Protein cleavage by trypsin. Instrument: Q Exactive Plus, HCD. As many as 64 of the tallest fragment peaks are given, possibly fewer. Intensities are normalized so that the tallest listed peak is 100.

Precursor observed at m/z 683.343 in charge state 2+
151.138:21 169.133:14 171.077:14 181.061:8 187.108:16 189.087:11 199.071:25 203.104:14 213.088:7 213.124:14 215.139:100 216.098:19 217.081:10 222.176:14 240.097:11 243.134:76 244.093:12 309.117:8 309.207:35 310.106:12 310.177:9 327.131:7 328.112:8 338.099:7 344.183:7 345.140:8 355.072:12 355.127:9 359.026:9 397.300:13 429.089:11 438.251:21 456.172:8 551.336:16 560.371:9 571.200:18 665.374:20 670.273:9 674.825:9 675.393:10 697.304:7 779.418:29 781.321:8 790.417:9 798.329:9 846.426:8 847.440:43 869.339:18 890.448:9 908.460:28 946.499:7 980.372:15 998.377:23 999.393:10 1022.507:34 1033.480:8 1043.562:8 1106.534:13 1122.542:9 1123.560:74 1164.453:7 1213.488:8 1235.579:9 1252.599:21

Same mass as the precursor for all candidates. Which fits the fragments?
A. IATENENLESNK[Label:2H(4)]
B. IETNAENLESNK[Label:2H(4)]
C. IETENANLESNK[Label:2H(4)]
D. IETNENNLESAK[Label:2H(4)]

Candidate D. Tally of matched b and y ions: 2 for A, 7 for B, 7 for C and 13 for D.

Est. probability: 99%
Annotated peaks: [(151.138, "y1"), (189.087, "internal ES-CO"), (199.071, "internal ES-H2O"), (215.139, "a2"), (216.098, "internal TN"), (217.081, "internal ES"), (222.176, "y2"), (243.134, "b2"), (244.093, "internal NE"), (309.207, "y3"), (327.131, "internal ETN-H2O"), (344.183, "b3"), (345.140, "internal ETN"), (438.251, "y4"), (551.336, "y5"), (665.374, "y6"), (674.825, "precursor-NH3++"), (779.418, "y7"), (798.329, "b7-NH3"), (890.448, "y8-H2O"), (908.460, "y8"), (1022.507, "y9"), (1106.534, "y10-NH3"), (1123.560, "y10"), (1235.579, "y11-NH3"), (1252.599, "y11")]